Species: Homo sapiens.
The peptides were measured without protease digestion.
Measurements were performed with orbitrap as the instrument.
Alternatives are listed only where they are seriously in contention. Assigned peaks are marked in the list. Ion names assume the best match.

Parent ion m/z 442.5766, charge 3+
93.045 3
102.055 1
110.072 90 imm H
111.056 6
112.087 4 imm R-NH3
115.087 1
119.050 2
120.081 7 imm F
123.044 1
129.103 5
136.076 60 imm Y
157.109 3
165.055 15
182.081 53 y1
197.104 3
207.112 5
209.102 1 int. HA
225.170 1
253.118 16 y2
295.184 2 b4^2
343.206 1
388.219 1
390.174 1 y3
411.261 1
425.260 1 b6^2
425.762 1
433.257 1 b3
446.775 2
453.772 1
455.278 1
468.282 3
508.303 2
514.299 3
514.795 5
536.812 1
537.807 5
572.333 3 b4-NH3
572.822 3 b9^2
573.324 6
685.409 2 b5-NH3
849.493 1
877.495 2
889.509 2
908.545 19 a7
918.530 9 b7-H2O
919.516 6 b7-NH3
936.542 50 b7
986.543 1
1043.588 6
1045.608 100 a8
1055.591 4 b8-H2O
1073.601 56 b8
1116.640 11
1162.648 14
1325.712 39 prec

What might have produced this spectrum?
RIYRIFSHAY
Estimated confidence: 99%

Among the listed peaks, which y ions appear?
y1, y2 and y3.

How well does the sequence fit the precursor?
The error is +3.0 ppm, given a calculated m/z of 442.5753.